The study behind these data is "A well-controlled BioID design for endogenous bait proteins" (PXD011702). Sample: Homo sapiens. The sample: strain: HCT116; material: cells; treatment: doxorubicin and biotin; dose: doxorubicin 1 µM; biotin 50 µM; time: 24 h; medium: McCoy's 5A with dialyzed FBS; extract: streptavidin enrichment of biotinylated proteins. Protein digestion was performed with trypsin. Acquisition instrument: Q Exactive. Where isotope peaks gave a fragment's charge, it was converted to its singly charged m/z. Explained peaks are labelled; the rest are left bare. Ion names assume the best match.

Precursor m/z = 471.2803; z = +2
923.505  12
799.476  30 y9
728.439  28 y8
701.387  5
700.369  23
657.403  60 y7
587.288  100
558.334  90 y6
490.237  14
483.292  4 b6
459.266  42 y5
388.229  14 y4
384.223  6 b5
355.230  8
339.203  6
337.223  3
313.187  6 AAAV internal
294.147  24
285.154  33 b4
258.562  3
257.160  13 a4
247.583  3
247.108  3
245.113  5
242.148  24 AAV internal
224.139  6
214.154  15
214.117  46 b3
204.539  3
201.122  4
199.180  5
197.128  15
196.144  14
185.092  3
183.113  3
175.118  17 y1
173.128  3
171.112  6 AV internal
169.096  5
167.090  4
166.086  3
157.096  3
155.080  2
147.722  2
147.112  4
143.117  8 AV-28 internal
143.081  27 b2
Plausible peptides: {"AAAAVVAAAAR": "secure"}
PTMs: none
Mass error: +0.7 ppm
Cleavages seen: 7 of 10
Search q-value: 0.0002
Neutral mass: 940.546 Da